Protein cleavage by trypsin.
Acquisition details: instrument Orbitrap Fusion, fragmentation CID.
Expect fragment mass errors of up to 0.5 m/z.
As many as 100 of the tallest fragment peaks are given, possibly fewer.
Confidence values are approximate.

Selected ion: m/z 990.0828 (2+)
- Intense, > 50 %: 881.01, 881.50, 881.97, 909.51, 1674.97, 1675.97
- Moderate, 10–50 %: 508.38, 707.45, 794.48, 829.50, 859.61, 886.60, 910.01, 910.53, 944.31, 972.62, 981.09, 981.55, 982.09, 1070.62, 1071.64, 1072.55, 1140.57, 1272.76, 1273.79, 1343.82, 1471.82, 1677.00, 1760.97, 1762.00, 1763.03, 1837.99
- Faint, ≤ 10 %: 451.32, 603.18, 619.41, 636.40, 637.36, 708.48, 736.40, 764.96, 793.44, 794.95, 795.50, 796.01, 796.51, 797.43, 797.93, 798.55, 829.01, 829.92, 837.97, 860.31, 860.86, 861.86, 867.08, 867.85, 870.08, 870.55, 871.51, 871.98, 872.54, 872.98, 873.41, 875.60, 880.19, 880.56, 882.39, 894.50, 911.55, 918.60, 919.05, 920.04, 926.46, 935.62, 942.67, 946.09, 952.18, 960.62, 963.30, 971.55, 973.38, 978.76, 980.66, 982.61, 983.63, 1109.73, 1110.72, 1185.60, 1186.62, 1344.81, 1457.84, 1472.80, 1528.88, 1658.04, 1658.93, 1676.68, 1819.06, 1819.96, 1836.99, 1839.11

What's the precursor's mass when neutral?
It is 1978.151 Da, since (m/z − 1.00728) × 2 gives that value.

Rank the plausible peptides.
(+304.21)-GK(+304.21)DSLYAQGK(+304.21) (confident, 99%)

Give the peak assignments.
ion	m/z
y1	451.32
y2	508.38
y3-NH3	619.41
y3	636.40
y4	707.45
y4 M+1	708.48
b2	794.48
y5	870.55
a3	881.50
b3	909.51
p-H2O++	981.09
y6	983.63
y7	1070.62
y7 M+1	1071.64
b5	1109.73
y8	1185.60
b6	1272.76
b6 M+1	1273.79
b7	1343.82
b7 M+1	1344.81
b8	1471.82
b8 M+1	1472.80
b9	1528.88

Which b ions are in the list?
b2, b3, b5, b6, b7, b8 and b9.